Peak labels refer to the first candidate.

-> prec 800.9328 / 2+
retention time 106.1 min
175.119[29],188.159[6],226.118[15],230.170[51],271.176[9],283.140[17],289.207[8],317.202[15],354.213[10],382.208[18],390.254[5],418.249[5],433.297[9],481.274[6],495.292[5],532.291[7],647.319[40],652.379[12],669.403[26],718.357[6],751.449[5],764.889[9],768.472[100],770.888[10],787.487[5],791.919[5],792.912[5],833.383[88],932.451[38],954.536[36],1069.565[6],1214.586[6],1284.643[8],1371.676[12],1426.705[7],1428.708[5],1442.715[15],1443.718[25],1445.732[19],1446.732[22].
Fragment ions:
  175.119 y1+
  669.403 y6+
  768.472 y7+
  954.536 y9+
  1069.565 y10+
  1284.643 y12+
  317.202 b1+
  418.249 b2+
  532.291 b3+
  647.319 b4+
  718.357 b5+
  833.383 b6+
  932.451 b7+
  1214.586 b10+
  271.176 y2-NH3+
  652.379 y6-NH3+
  751.449 y7-NH3+
  289.207 a1+
  390.254 a2+
  791.919 precursor-H2O++
  226.118 internal PQ
  283.140 internal PQG
  382.208 internal VPQG
  495.292 internal PQGVI
  230.170 intact tag
First choice: (+229.16)-STNDADVPQGVIR (strong)
Calculated monoisotopic mass: 1599.8419 Da
Precursor mass error: +5.7 ppm
Intensity explained: 77%
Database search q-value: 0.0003
From protein: Rho GTPase-activating protein 18 (ARHGAP18, Q8N392)
Residues: 568-580
Neutral mass: 1599.851 Da

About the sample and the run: The sample under study is from Homo sapiens. Proteolysis was carried out with trypsin. How were the spectra acquired? On Q Exactive, using HCD.